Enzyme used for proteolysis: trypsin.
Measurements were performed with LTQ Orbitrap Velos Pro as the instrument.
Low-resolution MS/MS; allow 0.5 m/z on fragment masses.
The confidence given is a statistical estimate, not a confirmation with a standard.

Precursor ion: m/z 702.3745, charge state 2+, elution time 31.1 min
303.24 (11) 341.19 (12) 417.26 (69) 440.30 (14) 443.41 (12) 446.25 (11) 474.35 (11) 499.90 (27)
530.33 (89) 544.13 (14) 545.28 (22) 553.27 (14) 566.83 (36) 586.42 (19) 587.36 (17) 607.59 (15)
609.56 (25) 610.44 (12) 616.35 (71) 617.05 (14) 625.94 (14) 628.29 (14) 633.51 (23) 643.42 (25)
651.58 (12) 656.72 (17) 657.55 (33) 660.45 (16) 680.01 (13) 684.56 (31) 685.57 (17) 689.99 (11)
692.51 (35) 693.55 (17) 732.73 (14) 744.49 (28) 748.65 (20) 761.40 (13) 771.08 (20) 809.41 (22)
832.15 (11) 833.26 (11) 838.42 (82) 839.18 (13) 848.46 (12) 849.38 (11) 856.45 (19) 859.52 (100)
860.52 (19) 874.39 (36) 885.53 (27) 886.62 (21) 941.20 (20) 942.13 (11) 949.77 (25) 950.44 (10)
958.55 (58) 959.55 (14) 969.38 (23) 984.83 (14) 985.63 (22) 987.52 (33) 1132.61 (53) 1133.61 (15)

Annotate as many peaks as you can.
- 303.24: y2
- 417.26: y3
- 446.25: b4
- 530.33: y4
- 545.28: b5
- 566.83: y9++
- 616.35: y10++
- 643.42: y5
- 660.45: b6
- 744.49: y6
- 761.40: b7
- 856.45: b8-H2O
- 859.52: y7
- 860.52: y7 isotope
- 874.39: b8
- 958.55: y8
- 959.55: y8 isotope
- 987.52: b9
- 1132.61: y9
- 1133.61: y9 isotope

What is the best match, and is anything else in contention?
TAVC[Propionamide]VDTILNQR, probability 90%

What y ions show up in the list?
y2, y3, y4, y5, y6, y7, y8, y9 and y10.